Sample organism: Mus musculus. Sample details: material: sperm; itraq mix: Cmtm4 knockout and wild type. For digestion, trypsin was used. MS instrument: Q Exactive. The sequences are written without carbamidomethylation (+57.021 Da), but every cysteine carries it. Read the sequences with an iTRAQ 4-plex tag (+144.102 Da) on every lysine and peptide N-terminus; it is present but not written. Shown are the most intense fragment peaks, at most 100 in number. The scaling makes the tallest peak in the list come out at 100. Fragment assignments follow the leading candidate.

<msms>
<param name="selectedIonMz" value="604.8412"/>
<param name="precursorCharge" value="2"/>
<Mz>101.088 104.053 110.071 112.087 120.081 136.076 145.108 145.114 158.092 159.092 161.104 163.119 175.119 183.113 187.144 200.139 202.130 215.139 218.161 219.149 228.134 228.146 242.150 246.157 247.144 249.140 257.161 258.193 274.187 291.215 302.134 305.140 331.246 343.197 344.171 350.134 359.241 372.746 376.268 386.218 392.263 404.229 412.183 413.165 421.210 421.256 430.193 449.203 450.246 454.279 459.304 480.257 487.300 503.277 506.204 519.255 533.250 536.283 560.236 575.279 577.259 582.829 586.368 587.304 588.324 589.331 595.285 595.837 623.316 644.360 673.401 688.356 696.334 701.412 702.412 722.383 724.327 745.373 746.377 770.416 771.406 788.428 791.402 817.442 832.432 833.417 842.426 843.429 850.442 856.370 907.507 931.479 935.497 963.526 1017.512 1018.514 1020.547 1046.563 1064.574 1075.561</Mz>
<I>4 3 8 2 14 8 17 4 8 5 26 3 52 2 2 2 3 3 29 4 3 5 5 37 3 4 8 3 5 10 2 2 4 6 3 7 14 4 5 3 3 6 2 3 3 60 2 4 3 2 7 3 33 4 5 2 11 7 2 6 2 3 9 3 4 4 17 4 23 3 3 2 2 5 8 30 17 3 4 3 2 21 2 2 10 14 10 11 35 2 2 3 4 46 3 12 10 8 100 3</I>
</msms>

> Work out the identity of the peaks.
175.12 y1, 274.19 y2, 421.26 y3, 536.28 y4, 623.32 y5, 722.38 y6, 850.44 y7, 963.53 y8, 246.16 b1, 359.24 b2, 487.30 b3, 586.37 b4, 673.40 b5, 788.43 b6, 935.50 b7, 158.09 y1-NH3, 257.16 y2-NH3, 404.23 y3-NH3, 519.26 y4-NH3, 832.43 y7-H2O, 833.42 y7-NH3, 770.42 b6-H2O, 771.41 b6-NH3, 218.16 a1, 331.25 a2, 459.30 a3, 907.51 a7, 595.84 p-H2O^2, 200.14 QV-CO internal, 219.15 FV-CO internal, 228.13 QV internal, 242.15 IQ internal, 247.14 FV internal, 302.13 VSD internal, 350.13 SDF internal, 430.19 QVSD internal, 449.20 VSDF internal, 112.09 immonium R-NH3, 120.08 immonium F, 145.11 whole tag

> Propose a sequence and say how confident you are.
TIQVSDFVR [99%]